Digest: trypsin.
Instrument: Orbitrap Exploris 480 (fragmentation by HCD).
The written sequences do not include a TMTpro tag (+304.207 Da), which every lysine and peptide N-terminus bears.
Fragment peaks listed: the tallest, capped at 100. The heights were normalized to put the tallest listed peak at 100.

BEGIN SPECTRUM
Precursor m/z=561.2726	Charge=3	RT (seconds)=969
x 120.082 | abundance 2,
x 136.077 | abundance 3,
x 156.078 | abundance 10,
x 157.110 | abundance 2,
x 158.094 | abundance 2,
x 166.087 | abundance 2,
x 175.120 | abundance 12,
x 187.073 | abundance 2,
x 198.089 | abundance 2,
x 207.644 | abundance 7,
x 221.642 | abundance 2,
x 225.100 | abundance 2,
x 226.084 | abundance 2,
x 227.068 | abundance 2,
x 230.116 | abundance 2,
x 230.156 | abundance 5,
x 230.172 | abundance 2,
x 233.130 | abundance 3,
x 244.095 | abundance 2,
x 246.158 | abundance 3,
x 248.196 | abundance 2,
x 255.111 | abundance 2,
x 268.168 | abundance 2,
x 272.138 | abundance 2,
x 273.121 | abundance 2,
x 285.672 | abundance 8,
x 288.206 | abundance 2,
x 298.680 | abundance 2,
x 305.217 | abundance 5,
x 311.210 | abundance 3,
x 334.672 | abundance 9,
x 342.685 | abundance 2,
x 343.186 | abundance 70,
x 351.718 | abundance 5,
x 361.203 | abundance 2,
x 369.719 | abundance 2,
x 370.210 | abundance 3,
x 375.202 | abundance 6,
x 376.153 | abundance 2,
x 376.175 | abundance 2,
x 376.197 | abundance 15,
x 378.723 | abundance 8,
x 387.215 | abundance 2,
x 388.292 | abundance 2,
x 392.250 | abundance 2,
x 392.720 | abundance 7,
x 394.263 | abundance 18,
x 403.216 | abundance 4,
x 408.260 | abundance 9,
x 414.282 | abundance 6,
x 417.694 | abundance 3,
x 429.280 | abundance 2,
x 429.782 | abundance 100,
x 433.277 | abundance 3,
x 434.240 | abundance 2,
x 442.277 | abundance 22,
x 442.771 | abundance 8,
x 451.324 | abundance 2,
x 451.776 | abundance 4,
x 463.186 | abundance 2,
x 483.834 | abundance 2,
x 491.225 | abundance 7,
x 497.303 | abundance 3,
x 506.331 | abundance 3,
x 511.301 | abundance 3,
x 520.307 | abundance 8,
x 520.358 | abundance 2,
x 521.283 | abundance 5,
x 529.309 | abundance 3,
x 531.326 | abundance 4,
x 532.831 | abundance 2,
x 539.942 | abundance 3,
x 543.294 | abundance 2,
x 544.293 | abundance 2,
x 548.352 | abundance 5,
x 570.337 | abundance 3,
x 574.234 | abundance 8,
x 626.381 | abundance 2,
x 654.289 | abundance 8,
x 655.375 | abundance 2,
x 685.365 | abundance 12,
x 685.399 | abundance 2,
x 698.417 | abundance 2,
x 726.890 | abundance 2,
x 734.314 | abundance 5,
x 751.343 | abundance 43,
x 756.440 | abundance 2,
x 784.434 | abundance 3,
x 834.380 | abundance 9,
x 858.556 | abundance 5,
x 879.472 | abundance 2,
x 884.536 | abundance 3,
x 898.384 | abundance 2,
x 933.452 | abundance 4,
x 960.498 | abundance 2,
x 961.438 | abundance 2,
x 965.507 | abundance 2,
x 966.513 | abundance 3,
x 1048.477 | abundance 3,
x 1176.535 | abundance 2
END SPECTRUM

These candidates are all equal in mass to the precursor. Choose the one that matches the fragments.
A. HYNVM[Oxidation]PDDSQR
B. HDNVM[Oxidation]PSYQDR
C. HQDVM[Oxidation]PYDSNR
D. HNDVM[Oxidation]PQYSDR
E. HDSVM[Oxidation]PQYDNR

Option C. Matched b and y ions stand at 3 for A, 3 for B, 15 for C, 3 for D and 3 for E.

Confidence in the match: 99%
Fragment matches:
* 343.186 = b3 2+
* 751.343 = y6
* 442.277 = b1
* 376.197 = y3
* 175.120 = y1
* 685.365 = b3
* 834.380 = y7-CH4SO
* 334.672 = b3-NH3 2+
* 285.672 = b2 2+
* 654.289 = y5
* 491.225 = y4
* 392.720 = b4 2+
* 414.282 = a1
* 305.217 = whole tag
* 734.314 = y6-NH3
* 933.452 = y8-CH4SO
* 136.077 = imm. Y
* 539.942 = parent-CH4SO 3+
* 1048.477 = y9-CH4SO
* 784.434 = b4
* 570.337 = b2
* 376.153 = internal PYD
* 158.094 = y1-NH3
* 376.175 = y6 2+
* 756.440 = a4
* 272.138 = y2-NH3
* 898.384 = y7
* 1176.535 = y10-CH4SO
* 463.186 = internal PYDS
* 221.642 = b1 2+
* 157.110 = y1-H2O